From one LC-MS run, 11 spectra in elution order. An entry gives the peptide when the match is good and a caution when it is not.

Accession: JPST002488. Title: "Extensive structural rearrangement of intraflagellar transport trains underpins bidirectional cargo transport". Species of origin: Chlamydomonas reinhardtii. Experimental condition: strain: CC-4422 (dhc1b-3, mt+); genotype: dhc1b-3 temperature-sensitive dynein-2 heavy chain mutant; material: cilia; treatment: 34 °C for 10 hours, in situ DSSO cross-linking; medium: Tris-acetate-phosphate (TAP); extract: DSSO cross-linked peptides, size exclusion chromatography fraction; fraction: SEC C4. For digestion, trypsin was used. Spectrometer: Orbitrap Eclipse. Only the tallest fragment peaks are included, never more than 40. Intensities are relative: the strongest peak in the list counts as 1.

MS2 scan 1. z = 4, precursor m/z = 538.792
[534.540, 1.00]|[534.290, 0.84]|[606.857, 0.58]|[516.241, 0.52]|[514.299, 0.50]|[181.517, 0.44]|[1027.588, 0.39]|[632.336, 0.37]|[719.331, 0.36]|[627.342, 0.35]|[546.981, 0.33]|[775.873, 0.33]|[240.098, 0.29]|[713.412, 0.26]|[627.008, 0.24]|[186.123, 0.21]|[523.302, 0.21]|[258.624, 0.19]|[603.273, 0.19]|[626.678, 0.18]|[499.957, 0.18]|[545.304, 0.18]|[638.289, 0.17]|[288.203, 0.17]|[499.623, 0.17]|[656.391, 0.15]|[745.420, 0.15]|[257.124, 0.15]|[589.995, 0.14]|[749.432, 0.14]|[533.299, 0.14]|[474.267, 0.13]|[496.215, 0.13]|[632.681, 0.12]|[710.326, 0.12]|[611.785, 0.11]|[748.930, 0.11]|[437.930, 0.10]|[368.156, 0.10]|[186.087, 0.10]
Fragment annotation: 288.203 [y2+ +LR], 474.267 [y4+ +GE], 545.304 [y5+ +A], 632.336 [y6+ +S], 745.420 [y7+ +L], 1027.588 [y10+ +PGK], 514.299 [y10++], 606.857 [y12++ +GK], 656.391 [y13++ +V], 437.930 [y13+++], 713.412 [y14++ +N], 748.930 [y15++ +A], 499.623 [y15+++], 523.302 [y16+++ +A], 546.981 [y17+++ +A], 589.995 [y18+++ +E], 632.681 [y19+++ +Q], 257.124 [b2+ +QQ], 240.098 [b2-NH3+], 368.156 [b3-NH3+], 496.215 [b4-H2O+], 638.289 [b6-H2O+], 534.290 [precursor-H2O++++], 534.540 [precursor-NH3++++], 186.087 [internal AN], 186.123 [internal GK], 499.957 [y15+++ isotope], 749.432 [y15++ isotope]
Best match: QQQEAAANVGKPGKLSAGELR
Certainty: 0.99

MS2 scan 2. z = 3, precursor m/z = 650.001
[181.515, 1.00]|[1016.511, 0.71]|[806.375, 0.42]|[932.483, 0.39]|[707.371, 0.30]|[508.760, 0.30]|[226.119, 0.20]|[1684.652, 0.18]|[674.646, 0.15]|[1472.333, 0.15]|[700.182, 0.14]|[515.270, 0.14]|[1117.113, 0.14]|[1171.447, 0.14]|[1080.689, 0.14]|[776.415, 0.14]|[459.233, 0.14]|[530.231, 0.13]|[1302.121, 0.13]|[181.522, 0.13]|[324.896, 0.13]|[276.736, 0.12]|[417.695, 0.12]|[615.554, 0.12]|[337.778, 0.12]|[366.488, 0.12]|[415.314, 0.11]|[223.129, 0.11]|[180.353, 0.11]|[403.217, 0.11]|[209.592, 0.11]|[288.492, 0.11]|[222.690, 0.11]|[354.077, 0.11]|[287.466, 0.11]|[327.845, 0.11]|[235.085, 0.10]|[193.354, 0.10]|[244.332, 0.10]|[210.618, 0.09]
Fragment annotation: 806.375 [y8+], 1016.511 [y10+ +PL], 508.760 [y10++], 707.371 [b8+], 932.483 [b10+ +PQ], 459.233 [y4-H2O+]
Best match: APVSPSPAPQPLGSNANSTR
Certainty: 0.60

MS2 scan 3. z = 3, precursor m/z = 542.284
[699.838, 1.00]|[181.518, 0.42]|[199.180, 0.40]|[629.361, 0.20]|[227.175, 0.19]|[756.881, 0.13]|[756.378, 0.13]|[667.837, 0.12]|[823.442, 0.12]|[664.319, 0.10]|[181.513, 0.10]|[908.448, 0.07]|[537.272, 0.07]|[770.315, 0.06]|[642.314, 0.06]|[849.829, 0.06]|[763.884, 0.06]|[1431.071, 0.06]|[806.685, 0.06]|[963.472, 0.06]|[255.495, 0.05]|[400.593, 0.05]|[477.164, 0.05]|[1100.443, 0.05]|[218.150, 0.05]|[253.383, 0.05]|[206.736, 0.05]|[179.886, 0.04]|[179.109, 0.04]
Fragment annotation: 218.150 [y2+ +AK], 629.361 [y6+], 823.442 [y8+ +GH], 664.319 [y12++], 699.838 [y13++ +A], 756.378 [y14++ +L], 227.175 [b2+ +LL], 667.837 [y13-CH4SO++], 199.180 [a2+], 477.164 [internal AEEM[Oxidation]], 756.881 [y14++ isotope]
Best match: LLAEEM[Oxidation]VGHPVTNAK
Certainty: 0.90

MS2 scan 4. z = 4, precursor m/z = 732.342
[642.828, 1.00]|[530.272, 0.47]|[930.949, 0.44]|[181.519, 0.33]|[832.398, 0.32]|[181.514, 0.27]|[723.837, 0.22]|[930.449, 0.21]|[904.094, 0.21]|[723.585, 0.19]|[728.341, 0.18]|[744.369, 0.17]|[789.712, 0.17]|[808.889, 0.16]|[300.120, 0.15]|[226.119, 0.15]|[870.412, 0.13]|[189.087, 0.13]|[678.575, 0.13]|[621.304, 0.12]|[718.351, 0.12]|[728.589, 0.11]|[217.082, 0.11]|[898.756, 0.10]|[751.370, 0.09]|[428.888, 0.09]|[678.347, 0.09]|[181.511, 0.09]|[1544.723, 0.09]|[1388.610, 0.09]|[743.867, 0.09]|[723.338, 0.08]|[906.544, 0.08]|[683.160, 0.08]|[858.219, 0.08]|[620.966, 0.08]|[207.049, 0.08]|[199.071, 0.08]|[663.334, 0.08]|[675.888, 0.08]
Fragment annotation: 530.272 [y10++], 642.828 [y12++ +PQ], 428.888 [y12+++], 678.347 [y13++ +A], 743.867 [y14++ +M], 930.449 [y17++ +PFE], 663.334 [y18+++ +K], 751.370 [y20+++ +TY], 789.712 [y21+++ +D], 832.398 [y22+++ +Q], 870.412 [y23+++ +N], 904.094 [y24+++ +T], 217.082 [b2+ +DT], 199.071 [b2-H2O+], 300.120 [b3-H2O+], 189.087 [a2+], 226.119 [internal PQ], 930.949 [y17++ isotope]
Best match: DTTNQDTYKPFEMAPQPGSMTGRPTR
Certainty: 0.90

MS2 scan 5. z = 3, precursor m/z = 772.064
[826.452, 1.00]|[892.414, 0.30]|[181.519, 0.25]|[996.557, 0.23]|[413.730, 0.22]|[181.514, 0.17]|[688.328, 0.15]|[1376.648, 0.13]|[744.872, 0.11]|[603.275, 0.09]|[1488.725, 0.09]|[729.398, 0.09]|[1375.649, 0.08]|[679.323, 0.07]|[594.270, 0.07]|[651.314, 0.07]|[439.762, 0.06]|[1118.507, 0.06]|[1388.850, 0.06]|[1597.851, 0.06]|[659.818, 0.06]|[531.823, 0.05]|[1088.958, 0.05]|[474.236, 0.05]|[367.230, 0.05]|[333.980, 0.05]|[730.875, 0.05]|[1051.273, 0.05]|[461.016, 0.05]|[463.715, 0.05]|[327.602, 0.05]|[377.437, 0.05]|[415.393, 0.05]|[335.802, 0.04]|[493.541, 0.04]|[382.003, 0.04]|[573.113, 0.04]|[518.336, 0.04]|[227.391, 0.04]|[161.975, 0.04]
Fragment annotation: 729.398 [y7+], 826.452 [y8+ +P], 413.730 [y8++], 996.557 [y10+ +GL], 892.414 [b7+], 1118.507 [b9+ +PE], 603.275 [b10++ +S], 659.818 [b11++ +L], 1375.649 [b12+ +G], 688.328 [b12++], 1488.725 [b13+ +L], 744.872 [b13++], 594.270 [b10-H2O++], 679.323 [b12-H2O++], 1376.648 [b12+ isotope]
Best match: LNRYTEDPESLGLPNNAIAAR
Certainty: 0.90

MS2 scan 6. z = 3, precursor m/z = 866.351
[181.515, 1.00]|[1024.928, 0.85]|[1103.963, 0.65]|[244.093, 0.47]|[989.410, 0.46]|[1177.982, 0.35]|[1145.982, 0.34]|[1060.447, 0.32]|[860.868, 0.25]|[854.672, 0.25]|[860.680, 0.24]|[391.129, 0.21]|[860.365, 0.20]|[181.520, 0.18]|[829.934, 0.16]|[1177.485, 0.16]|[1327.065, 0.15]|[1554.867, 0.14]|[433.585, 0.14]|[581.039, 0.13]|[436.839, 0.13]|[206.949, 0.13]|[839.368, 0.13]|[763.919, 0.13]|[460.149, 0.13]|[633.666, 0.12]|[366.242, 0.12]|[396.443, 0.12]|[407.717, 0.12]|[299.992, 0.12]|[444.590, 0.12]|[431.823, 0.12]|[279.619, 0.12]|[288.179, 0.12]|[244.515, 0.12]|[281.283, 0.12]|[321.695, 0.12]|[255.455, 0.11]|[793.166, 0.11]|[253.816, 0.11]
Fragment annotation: 860.365 [y13++], 989.410 [y15++ +EE], 1024.928 [y16++ +A], 1060.447 [y17++ +A], 1103.963 [y18++ +S], 1177.485 [y19++ +M[Oxidation]], 244.093 [b2+ +DQ], 391.129 [b3+ +M[Oxidation]], 460.149 [b4-H2O+], 860.680 [precursor-NH3+++], 860.868 [y13++ isotope], 1177.982 [y19++ isotope]
Best match: DQM[Oxidation]SAAEEEDYERQTEESMFR
Certainty: 0.90

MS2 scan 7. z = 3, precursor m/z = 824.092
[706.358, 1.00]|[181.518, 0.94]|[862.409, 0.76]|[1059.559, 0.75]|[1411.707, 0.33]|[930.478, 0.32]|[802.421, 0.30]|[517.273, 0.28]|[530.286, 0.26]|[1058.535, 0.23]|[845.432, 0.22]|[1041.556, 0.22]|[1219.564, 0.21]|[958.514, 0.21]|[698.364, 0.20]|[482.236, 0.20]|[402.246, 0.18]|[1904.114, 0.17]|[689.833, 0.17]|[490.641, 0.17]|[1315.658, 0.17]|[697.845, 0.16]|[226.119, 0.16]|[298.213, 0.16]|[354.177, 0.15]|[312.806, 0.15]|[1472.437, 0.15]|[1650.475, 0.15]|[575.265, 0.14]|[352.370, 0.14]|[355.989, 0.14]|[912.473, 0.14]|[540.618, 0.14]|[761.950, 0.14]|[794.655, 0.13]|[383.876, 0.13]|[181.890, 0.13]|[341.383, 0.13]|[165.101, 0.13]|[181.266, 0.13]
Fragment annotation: 402.246 [y3+ +VQR], 517.273 [y4+ +D], 802.421 [y6+ +WV], 930.478 [y7+ +Q], 1058.535 [y8+ +Q], 1411.707 [y11+ +PQQ], 706.358 [y11++], 698.364 [b6+], 845.432 [b7+ +F], 958.514 [b8+ +L], 1059.559 [b9+ +T], 530.286 [b9++], 912.473 [y7-H2O+], 697.845 [y11-NH3++], 1041.556 [b9-H2O+], 226.119 [internal PQ], 354.177 [internal PQQ], 482.236 [internal PQQQ]
Best match: HLGYNLFLTPQQQQWVDVQR
Certainty: 0.90

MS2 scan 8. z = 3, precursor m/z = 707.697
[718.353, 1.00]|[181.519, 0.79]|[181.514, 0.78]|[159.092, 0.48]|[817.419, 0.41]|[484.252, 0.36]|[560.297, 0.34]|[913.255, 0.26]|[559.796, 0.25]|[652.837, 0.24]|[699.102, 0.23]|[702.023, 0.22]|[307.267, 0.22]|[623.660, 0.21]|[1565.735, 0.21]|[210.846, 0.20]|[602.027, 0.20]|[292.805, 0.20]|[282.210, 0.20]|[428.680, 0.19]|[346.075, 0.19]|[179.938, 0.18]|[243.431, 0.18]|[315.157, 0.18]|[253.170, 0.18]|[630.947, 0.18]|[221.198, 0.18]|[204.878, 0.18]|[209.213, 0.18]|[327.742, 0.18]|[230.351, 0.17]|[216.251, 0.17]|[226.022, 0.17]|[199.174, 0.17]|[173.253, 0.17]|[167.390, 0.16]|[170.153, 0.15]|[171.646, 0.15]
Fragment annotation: 484.252 [y5+], 718.353 [y7+ +YA], 817.419 [y8+ +V], 559.796 [b10++], 652.837 [b11++ +W], 702.023 [precursor-NH3+++], 159.092 [immonium W]
Best match: TGKITLDFNQWVYAASHVA
Certainty: 0.60

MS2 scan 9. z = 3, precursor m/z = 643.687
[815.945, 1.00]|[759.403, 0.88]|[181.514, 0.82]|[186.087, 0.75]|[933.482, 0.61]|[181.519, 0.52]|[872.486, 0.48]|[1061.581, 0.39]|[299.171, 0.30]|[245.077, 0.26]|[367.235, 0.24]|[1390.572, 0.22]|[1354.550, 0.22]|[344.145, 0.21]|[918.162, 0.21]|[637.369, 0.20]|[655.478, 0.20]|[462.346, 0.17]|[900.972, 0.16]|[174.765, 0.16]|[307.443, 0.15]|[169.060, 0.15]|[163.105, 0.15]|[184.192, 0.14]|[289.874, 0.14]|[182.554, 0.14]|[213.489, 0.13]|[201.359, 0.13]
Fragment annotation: 933.482 [y8+], 1061.581 [y9+ +K], 637.369 [y11++ +VI], 759.403 [y13++ +DE], 815.945 [y14++ +L], 872.486 [y15++ +I], 186.087 [b2+ +AN], 299.171 [b3+ +I], 169.060 [b2-NH3+], 245.077 [internal DE], 344.145 [internal DEV]
Best match: ANILDEVIKSGQLELMR
Certainty: 0.90

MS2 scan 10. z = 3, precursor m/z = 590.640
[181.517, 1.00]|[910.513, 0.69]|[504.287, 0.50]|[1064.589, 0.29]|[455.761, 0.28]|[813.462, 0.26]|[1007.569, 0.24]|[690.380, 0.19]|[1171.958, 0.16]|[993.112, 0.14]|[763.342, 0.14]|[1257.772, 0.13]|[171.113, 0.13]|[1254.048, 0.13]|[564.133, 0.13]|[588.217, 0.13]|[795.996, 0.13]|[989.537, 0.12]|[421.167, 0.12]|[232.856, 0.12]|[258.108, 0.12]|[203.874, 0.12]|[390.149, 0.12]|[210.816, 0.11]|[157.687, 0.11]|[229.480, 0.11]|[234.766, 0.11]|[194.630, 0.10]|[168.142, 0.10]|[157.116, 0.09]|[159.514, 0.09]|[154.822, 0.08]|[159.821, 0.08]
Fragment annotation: 813.462 [y6+], 910.513 [y7+ +P], 455.761 [y7++], 1007.569 [y8+ +P], 504.287 [y8++], 1064.589 [y9+ +G], 171.113 [b2+ +AV], 763.342 [b8+], 258.108 [internal ADA]
Best match: AVADAMFGPPPEWILR
Certainty: 0.90

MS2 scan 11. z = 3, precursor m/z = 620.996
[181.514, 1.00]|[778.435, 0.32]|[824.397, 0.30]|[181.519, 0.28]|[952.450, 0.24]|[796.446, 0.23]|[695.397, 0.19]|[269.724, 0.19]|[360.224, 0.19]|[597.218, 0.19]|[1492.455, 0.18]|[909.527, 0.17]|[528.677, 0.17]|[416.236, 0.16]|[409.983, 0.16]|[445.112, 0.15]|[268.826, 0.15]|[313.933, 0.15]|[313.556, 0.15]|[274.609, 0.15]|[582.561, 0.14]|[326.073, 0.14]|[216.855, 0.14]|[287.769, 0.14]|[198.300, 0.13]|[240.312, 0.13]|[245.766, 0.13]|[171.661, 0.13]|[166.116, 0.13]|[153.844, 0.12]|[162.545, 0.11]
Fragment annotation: 360.224 [y4+], 824.397 [y8+], 952.450 [y9+ +Q], 695.397 [b6+], 796.446 [b7+ +T], 909.527 [b8+ +I], 778.435 [b7-H2O+]
Best match: IPELLETIQADMFAAAK
Certainty: 0.90